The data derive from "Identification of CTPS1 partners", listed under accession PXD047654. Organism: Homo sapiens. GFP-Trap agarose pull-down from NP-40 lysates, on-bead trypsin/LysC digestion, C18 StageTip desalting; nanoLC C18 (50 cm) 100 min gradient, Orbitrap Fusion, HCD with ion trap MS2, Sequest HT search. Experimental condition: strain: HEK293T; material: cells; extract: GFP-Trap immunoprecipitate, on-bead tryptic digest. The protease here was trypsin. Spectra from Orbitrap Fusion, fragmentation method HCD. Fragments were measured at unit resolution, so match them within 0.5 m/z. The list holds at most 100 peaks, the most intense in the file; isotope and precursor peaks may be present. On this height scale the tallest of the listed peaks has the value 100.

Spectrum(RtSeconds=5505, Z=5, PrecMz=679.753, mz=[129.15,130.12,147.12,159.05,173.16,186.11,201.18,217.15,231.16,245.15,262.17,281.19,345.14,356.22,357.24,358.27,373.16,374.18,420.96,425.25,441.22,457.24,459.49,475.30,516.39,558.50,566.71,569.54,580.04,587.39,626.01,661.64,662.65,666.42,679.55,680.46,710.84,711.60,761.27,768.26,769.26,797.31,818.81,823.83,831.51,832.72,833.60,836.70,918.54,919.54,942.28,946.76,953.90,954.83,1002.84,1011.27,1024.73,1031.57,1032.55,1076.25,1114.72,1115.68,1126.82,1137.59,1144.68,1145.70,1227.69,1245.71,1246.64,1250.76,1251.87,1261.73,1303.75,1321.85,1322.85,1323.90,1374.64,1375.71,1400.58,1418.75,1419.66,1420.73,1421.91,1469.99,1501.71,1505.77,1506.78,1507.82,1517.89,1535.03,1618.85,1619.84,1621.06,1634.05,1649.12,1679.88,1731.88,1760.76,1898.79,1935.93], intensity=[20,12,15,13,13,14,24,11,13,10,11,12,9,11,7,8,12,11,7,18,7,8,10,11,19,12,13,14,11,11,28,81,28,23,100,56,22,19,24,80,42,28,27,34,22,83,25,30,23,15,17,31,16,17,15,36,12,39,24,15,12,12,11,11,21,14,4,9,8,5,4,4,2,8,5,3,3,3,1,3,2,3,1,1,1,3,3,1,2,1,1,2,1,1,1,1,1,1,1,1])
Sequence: ISSFRPVEDITEEDLENVAITVRDKIYDK 99%
Modifications: none; Elemental formula: C149H240N38O52; Protein: Cell division cycle-associated 7-like protein (CDCA7L, Q96GN5); Position in protein: 319-347; Taxon: Homo sapiens; Order taken from the database: I1-S2, S3-P6, V7-D9, N17-V18, T21-D24, K25-I26
Fragment assignments: 129.15 (y1-H2O); 147.12 (y1); 173.16 (a2); 201.18 (b2); 245.15 (y2-NH3); 262.17 (y2); 345.14 (b6²⁺); 425.25 (y3); 516.39 (b9²⁺); 569.54 (y9²⁺); 626.01 (y10²⁺); 661.64 (y11²⁺); 666.42 (y5); 768.26 (y13²⁺); 832.72 (y14²⁺); 946.76 (y16²⁺); 1011.27 (y17²⁺); 1031.57 (b9); 1032.55 (b9 isotope); 1137.59 (y9); 1144.68 (b10); 1145.70 (b10 isotope); 1227.69 (b11-H2O); 1245.71 (b11); 1246.64 (b11 isotope); 1250.76 (y10); 1251.87 (y10 isotope); 1303.75 (y11-H2O); 1321.85 (y11); 1322.85 (y11 isotope); 1374.64 (b12); 1375.71 (b12 isotope); 1618.85 (b14); 1731.88 (b15)